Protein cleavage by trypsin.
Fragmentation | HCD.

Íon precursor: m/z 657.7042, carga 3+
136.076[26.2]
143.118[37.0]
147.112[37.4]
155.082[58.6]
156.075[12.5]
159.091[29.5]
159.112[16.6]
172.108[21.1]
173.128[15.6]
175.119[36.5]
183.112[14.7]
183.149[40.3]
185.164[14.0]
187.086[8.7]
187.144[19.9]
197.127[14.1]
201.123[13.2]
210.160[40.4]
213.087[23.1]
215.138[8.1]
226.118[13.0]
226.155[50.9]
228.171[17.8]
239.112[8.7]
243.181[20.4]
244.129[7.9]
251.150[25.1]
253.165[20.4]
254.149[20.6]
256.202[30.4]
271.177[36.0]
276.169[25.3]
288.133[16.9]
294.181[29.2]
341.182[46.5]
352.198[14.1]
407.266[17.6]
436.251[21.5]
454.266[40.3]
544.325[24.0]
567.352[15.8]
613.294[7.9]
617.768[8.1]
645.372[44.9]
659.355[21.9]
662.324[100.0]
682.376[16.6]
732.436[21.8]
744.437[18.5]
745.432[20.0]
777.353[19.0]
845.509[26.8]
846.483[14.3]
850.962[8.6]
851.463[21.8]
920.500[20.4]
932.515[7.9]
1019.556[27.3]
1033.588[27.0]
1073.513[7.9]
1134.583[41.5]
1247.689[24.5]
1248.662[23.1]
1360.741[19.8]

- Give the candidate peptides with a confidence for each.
  - [Carbamyl]-KVPDKLLDSSTVTHLFK, high

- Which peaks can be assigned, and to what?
  147.112 [y1]; 172.108 [b1]; 243.181 [a2]; 253.165 [b2-H2O]; 254.149 [b2-NH3]; 271.177 [b2]; 276.169 [y2-H2O]; 294.181 [y2]; 341.182 [int PDK]; 352.198 [int THL]; 407.266 [y3]; 454.266 [int PDKL]; 544.325 [y4]; 567.352 [int PDKLL]; 645.372 [y5]; 682.376 [int PDKLLD]; 744.437 [y6]; 850.962 [y15++]; 932.515 [y8]; 1019.556 [y9]; 1134.583 [y10]; 1360.741 [y12]

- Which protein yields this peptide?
  Proteasome subunit alpha type-6 (PSMA6, P60900), residues 55 to 71.